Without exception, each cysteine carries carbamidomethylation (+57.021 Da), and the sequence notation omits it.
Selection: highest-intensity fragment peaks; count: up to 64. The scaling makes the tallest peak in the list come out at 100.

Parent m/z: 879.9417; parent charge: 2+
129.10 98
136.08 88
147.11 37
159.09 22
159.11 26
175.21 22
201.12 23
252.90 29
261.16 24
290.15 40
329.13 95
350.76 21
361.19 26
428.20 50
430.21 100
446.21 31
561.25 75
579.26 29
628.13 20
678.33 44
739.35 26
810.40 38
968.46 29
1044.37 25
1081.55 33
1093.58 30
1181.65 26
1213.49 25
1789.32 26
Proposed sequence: (carb)-FVASMVLSAAGDSLGYK, fairly high
Elemental formula: C78H123N19O25S | Theoretical neutral mass: 1757.8658 Da | Precursor mass error: +1.7 ppm | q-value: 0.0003 | From protein: ADP-ribosylhydrolase ARH1 (NEMVEDRAFT_v1g235880, A7SS51) | Position in protein: 4-20 | Species: Nematostella vectensis | Observed mass: 1757.869 Da | Order taken from the database: F1-V2, S4-M5, S8-A9, A10-Y16
Ion assignments:
129.10 98 y(1)-H2O
136.08 88 Imm-Y
147.11 37 y(1)
159.09 22 none
159.11 26 none
175.21 22 none
201.12 23 int LS
252.90 29 none
261.16 24 none
290.15 40 b(2)
329.13 95 none
350.76 21 none
361.19 26 b(3)
428.20 50 none
430.21 100 b(4)-H2O
446.21 31 none
561.25 75 b(5)-H2O
579.26 29 b(5)
628.13 20 none
678.33 44 b(6)
739.35 26 none
810.40 38 y(8)
968.46 29 y(10)
1044.37 25 none
1081.55 33 y(11)
1093.58 30 none
1181.65 26 none
1213.49 25 none
1789.32 26 none

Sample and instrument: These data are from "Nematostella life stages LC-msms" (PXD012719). The sample is from Nematostella vectensis. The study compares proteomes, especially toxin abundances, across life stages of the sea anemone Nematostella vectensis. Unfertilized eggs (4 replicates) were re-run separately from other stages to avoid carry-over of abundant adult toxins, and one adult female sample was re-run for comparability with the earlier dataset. Protein cleavage by trypsin. Spectra from Q Exactive, fragmentation method HCD.